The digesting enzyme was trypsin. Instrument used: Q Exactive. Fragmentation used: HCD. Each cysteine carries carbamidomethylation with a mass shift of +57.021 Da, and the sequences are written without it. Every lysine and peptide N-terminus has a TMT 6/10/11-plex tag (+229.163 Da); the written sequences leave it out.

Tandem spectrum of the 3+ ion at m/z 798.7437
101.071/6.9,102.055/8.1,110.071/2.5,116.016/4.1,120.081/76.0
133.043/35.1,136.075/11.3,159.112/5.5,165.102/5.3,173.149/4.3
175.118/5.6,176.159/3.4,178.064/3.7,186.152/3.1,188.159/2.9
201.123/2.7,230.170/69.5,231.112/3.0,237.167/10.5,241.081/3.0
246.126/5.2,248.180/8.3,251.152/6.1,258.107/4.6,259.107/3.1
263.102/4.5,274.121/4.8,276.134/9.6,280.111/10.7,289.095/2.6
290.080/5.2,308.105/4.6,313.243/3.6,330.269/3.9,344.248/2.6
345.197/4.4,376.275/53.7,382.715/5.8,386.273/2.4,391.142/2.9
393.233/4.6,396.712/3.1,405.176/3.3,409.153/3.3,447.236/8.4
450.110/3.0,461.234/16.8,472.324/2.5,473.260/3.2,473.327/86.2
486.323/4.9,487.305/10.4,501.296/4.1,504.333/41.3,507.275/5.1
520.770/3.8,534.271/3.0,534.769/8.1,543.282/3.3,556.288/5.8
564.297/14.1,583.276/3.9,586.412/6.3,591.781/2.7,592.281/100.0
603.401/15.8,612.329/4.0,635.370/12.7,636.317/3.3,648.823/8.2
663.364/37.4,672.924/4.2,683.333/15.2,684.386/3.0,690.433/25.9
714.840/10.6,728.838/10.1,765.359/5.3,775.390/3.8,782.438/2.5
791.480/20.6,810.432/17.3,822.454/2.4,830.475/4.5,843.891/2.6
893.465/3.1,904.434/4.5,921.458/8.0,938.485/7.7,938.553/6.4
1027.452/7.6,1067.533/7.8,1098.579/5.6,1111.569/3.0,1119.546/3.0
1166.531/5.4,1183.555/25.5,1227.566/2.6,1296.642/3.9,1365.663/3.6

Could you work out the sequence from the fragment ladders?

Given a precursor m/z of 798.7437 and a charge of 3+, the neutral mass equals 2393.209 Da.

The y series goes from the C-terminus, and its starting value is water plus a proton (19.018):
y1 376.275: +357.257 = K(+229.16)
y2 504.333: +128.058 = Q
y3 603.401: +99.068 = V
y4 690.433: +87.032 = S
y5 791.480: +101.047 = T
y6 938.553: +147.073 = F
y7 1098.579: +160.026 = C(+57.02)
Going from the last y ion to the whole peptide (MH+): 1295.64 = a stretch of undetermined residues

b fragments, read from the N-terminus, starting with one proton (1.007):
b1 386.273: +385.266 = R with the terminal +229.16
b2 501.296: +115.023 = D
b? 921.458: +420.162 = a stretch of undetermined residues
b? 1183.555: +262.097 = a gap (could be D + F, or M + M, in either order)
b? 1296.642: +113.087 = L/I

That gives RD[gap 420.162][gap 262.097]LCFTSVQK; these steps do not settle the rest. I and L are not distinguished.

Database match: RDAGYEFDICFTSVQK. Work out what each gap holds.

- AGYE: calculated 420.164, observed 420.162
- FD: calculated 262.095, observed 262.097
Whole peptide: calculated 2393.209 Da, measured 2393.209.

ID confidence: 0.99
Fragment assignments: 376.275 = y1+ | 504.333 = y2+ | 603.401 = y3+ | 690.433 = y4+ | 791.480 = y5+ | 938.553 = y6+ | 1098.579 = y7+ | 386.273 = b1+ | 501.296 = b2+ | 251.152 = b2++ | 396.712 = b5++ | 921.458 = b6+ | 461.234 = b6++ | 534.769 = b7++ | 1183.555 = b8+ | 592.281 = b8++ | 1296.642 = b9+ | 648.823 = b9++ | 728.838 = b10++ | 486.323 = y2-H2O+ | 487.305 = y2-NH3+ | 612.329 = b4-NH3+ | 775.390 = b5-NH3+ | 904.434 = b6-NH3+ | 1166.531 = b8-NH3+ | 583.276 = b8-H2O++ | 843.891 = b12-H2O++ | 893.465 = a6+ | 246.126 = int IC-CO | 263.102 = int FD | 274.121 = int IC | 280.111 = int CF-CO | 308.105 = int CF | 391.142 = int CFT-H2O | 409.153 = int CFT | 101.071 = imm. Q | 102.055 = imm. E | 120.081 = imm. F | 133.043 = imm. C(cam) | 136.075 = imm. Y | 230.170 = whole tag